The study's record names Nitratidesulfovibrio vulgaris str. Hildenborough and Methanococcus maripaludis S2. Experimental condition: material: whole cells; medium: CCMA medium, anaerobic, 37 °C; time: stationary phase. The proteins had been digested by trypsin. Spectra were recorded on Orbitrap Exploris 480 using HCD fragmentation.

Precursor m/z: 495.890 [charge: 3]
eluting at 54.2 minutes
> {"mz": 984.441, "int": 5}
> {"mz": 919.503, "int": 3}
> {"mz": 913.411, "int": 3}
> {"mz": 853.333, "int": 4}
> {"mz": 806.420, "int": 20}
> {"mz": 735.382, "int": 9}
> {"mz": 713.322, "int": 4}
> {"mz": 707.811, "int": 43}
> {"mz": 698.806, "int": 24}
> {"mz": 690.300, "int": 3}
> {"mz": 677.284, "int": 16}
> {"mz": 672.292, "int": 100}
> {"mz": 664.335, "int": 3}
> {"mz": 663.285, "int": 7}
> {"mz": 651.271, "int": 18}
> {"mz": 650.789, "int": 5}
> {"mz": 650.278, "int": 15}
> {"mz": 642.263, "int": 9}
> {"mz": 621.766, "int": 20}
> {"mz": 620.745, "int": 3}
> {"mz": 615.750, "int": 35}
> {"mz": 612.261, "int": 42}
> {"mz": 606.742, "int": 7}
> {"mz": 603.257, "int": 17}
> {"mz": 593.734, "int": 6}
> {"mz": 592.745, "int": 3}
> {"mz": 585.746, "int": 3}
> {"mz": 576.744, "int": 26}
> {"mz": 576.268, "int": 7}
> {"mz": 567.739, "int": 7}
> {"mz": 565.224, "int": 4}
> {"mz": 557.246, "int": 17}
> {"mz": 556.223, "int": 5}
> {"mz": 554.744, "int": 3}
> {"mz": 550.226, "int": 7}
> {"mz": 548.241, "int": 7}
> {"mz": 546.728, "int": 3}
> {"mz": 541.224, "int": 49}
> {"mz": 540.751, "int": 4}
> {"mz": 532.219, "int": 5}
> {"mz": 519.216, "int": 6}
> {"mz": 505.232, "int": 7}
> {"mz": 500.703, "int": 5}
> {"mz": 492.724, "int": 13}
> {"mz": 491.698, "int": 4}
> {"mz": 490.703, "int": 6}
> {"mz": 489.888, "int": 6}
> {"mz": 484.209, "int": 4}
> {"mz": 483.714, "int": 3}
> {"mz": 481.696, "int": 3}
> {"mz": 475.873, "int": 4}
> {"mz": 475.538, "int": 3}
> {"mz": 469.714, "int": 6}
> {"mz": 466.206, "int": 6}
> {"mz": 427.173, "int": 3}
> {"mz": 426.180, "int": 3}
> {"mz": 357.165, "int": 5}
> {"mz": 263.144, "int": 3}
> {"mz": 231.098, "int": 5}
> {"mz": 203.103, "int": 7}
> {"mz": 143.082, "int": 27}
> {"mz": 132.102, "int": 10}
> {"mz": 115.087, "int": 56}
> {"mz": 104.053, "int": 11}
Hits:
  AATEEAAEALIDML plus a calcium ion in place of two protons (+37.947 Da), site not determined (0.40)
Matched peaks:
imm. M 104.053
a2 115.087
y1 132.102
b2 143.082
y2 263.144
b5-H2O 484.209
parent-H2O^3 489.888
y8 913.411
y9 984.441